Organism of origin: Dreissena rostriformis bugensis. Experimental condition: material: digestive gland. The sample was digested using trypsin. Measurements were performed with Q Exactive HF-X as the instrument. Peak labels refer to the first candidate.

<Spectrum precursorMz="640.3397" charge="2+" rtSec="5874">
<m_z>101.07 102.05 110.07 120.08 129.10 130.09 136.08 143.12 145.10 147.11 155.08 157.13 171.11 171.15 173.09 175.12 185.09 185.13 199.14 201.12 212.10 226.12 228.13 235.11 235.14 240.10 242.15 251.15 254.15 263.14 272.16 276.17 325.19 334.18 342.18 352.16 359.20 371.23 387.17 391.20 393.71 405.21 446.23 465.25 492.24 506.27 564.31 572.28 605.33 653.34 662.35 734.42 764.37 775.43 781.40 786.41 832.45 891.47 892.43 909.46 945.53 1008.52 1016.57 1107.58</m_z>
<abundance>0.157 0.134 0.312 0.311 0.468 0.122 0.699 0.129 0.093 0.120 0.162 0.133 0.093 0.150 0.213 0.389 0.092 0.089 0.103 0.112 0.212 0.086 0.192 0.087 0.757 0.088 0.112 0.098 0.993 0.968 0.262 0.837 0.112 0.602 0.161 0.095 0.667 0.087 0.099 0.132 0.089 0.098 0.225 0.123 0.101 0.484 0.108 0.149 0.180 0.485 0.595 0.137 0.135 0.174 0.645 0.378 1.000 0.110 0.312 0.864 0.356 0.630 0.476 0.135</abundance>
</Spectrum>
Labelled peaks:
175.12,y1
359.20,y3
506.27,y4
653.34,y5
781.40,y6
909.46,y7
1008.52,y8
1107.58,y9
173.09,b2
272.16,b3
371.23,b4
342.18,y3-NH3
764.37,y6-NH3
892.43,y7-NH3
446.23,y7-H2O(2+)
155.08,b2-H2O
254.15,b3-H2O
145.10,a2
101.07,imm(Q)
120.08,imm(F)
Proposed peptides:
- ATVVQQFFPSR	0.99
Chemical formula: C59H90N16O16; Theoretical neutral mass: 1278.6721 Da; Precursor mass error: -5.6 ppm; Explained intensity: 40%; Bonds covered: 8 of 10; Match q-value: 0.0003; Precursor neutral mass: 1278.665 Da; Residues the ladder does not order: A1-T2, P9-S10